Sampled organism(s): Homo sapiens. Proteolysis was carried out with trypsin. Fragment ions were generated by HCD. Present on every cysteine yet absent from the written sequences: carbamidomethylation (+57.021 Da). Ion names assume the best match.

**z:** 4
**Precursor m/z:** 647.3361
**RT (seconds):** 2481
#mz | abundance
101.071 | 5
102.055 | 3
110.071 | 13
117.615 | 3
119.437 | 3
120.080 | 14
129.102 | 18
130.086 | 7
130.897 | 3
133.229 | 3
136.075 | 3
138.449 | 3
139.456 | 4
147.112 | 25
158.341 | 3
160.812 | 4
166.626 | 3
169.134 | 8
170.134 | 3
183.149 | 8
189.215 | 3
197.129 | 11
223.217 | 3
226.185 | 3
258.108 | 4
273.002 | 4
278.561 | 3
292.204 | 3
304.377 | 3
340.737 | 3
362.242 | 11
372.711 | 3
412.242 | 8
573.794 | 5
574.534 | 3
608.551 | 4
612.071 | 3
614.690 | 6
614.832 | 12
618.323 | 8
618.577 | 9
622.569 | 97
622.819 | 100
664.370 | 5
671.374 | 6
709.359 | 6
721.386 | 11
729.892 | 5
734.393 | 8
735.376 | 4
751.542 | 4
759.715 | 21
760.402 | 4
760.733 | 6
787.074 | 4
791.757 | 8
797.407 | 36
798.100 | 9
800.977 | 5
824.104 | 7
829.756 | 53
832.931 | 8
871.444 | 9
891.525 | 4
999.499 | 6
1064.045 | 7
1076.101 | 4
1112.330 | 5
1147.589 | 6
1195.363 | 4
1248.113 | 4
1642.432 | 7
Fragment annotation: 101.071 is immonium Q, 102.055 is immonium E, 110.071 is immonium H, 120.080 is immonium F, 129.102 is y1-18, 130.086 is y1-17, 147.112 is y1, 169.134 is a2, 197.129 is b2, 292.204 is b3-18, 362.242 is y3, 412.242 is b7^2, 618.323 is b16^3, 622.569 is y21^4, 622.819 is y21^4 13C, 759.715 is y19^3, 797.407 is y20^3, 829.756 is y21^3, 871.444 is y7, 999.499 is y8
Possible peptides:
1. VPLDERIVFSGNLFQHQEDSKK (prob. 90%)
PTMs: none | Chemical formula: C115H180N32O36 | Error: -3.3 ppm | Matched intensity: 64% | Protein match: Protein Niban 2 (NIBAN2, Q96TA1) | Taxon: Homo sapiens